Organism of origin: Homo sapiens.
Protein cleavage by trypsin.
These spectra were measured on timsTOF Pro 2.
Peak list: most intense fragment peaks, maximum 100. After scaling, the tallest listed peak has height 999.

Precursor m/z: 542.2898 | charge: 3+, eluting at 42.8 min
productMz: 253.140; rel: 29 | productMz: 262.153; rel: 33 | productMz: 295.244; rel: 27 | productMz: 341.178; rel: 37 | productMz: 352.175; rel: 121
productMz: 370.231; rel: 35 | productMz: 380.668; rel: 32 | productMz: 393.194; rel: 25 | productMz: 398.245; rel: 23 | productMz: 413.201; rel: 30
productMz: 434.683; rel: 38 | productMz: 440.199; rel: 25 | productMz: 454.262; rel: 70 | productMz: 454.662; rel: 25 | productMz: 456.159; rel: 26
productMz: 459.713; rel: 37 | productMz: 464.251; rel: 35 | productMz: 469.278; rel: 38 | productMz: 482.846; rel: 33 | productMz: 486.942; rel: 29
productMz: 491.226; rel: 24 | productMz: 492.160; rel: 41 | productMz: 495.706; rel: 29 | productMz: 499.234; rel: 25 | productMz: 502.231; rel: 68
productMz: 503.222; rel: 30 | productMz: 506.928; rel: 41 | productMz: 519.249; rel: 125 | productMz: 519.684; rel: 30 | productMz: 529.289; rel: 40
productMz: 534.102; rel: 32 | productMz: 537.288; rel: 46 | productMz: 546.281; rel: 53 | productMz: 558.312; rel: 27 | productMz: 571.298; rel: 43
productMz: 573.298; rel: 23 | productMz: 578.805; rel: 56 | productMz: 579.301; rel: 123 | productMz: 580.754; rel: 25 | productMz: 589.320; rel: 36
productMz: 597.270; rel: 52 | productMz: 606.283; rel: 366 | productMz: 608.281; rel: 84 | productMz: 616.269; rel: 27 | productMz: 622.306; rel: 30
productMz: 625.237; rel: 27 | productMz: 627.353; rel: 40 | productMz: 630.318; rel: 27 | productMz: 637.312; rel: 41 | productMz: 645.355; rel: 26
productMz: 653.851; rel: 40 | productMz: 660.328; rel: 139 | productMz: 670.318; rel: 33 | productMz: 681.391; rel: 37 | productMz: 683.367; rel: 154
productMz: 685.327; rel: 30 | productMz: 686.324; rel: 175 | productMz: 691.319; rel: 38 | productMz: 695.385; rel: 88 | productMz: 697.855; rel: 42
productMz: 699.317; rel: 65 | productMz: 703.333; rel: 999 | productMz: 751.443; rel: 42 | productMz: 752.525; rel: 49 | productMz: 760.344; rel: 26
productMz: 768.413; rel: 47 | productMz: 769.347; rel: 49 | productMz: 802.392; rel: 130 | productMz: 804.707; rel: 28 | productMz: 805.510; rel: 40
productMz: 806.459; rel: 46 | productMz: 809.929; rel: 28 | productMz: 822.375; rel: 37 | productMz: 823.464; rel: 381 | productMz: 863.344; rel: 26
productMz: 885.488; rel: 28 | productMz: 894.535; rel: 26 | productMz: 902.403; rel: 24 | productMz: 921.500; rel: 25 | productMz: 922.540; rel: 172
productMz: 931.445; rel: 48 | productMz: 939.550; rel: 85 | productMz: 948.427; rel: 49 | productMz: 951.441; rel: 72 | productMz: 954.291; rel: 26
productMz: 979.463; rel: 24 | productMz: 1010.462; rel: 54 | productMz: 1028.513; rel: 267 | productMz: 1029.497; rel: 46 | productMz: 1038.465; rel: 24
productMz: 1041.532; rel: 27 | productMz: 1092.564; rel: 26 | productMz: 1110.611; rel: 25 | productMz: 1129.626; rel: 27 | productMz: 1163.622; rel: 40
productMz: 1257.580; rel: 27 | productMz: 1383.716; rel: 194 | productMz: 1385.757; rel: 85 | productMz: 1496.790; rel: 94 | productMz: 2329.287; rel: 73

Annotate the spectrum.
262.153 y2, 352.175 y6++, 393.194 y7-NH3++, 413.201 EVPS internal, 454.262 VKPE internal, 469.278 b5, 502.231 y4-NH3, 519.249 y4, 578.805 y10++, 606.283 y5, 683.367 y12-H2O++, 685.327 y6-H2O, 686.324 y6-NH3, 703.333 y6, 768.413 y14-H2O++, 802.392 y7, 823.464 b8, 894.535 a9, 922.540 b9, 931.445 y8, 1028.513 y9, 1383.716 y12, 1496.790 y13

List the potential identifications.
AGLQVKPEVPSQESR
Confidence in the match: 99%

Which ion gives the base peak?
m/z 703.333 is assigned as y6, that is, the last 6 residues (PSQESR), charge 1+.

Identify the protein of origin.
Ankyrin repeat domain-containing protein 35 (ANKRD35, Q8N283), residues 553 to 567.

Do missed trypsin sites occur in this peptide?
Zero missed sites.